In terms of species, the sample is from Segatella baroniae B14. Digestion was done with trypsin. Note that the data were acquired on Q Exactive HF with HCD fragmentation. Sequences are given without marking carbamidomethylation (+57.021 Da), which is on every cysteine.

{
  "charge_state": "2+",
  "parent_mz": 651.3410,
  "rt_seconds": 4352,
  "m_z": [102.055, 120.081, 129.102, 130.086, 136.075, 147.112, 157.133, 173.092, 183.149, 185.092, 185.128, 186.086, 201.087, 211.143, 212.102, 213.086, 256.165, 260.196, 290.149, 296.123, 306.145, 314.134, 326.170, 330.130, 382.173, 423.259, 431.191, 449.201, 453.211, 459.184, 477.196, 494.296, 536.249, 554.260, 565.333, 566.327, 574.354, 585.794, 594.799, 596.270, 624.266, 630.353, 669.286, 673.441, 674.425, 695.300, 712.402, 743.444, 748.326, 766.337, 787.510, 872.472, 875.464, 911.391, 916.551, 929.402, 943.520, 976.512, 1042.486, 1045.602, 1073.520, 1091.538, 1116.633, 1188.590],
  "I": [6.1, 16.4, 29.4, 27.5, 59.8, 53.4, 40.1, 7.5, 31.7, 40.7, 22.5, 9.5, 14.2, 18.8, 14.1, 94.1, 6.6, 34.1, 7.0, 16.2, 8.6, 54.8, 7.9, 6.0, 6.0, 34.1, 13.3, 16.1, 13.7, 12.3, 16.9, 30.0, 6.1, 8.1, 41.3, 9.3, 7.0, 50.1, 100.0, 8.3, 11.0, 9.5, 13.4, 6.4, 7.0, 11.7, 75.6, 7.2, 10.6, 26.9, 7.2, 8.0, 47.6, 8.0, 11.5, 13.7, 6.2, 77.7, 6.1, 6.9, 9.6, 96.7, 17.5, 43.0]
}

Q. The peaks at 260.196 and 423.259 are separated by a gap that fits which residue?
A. The residue matching the gap of 163.063 is tyrosine (Y), residue mass 163.063.

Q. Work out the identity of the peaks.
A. 147.112 -> y1+ +K, 260.196 -> y2+ +L, 423.259 -> y3+ +Y, 494.296 -> y4+ +A, 565.333 -> y5+ +A, 712.402 -> y6+ +F, 875.464 -> y7+ +Y, 976.512 -> y8+ +T, 1091.538 -> y9+ +D, 1188.590 -> y10+ +P, 594.799 -> y10++, 211.143 -> b2+ +IP, 326.170 -> b3+ +D, 1042.486 -> b9+, 129.102 -> y1-H2O+, 130.086 -> y1-NH3+, 1073.520 -> y9-H2O+, 585.794 -> y10-H2O++, 183.149 -> a2+, 185.092 -> int. PD-CO, 213.086 -> int. PD, 290.149 -> int. FAA, 296.123 -> int. PDT-H2O, 306.145 -> int. AAY, 314.134 -> int. PDT, 382.173 -> int. YFA, 453.211 -> int. YFAA, 477.196 -> int. PDTY, 624.266 -> int. PDTYF, 695.300 -> int. PDTYFA, 120.081 -> immonium F, 136.075 -> immonium Y

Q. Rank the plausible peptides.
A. IPDTYFAAYLK
Probability correct: 99%
Next best: none